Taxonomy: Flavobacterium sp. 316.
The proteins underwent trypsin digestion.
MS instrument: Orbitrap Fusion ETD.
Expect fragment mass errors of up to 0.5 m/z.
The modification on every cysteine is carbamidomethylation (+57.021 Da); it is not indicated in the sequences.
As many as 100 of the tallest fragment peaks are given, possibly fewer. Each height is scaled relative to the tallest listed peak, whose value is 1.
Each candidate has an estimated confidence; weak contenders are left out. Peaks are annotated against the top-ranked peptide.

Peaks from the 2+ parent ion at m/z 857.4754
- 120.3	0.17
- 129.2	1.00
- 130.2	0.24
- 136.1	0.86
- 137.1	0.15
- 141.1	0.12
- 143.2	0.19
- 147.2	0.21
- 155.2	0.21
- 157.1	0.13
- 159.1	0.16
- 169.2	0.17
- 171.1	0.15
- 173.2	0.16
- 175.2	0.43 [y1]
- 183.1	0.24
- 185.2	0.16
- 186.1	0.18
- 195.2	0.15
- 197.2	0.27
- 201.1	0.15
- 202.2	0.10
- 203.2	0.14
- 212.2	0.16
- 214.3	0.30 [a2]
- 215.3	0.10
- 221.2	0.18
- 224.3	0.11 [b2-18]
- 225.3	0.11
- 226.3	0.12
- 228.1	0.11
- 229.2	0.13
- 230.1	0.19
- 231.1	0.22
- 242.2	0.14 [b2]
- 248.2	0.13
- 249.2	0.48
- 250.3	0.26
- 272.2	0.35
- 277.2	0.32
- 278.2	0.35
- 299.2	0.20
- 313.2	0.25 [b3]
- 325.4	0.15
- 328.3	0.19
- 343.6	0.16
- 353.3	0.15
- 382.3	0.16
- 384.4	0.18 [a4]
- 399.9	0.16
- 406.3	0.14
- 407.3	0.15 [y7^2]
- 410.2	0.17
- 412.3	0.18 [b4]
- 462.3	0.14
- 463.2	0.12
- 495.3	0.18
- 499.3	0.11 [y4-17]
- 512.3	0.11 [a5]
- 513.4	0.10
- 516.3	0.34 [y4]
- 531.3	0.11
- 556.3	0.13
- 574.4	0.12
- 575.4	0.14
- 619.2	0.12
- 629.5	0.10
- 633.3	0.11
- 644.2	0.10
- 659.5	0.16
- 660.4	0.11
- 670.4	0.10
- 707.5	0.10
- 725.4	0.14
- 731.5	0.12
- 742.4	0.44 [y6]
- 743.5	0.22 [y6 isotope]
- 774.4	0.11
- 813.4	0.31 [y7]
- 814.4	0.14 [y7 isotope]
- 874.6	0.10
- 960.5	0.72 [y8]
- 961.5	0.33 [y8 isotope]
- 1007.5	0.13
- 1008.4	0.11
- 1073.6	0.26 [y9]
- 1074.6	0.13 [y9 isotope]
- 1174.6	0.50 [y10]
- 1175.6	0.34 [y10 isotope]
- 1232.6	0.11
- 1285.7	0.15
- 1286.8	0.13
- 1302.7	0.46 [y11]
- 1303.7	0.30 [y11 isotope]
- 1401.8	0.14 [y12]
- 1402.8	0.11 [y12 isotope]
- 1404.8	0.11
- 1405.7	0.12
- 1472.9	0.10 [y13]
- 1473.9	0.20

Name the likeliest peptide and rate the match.
KIAVQTIFAPEHGFR
Match probability: 0.99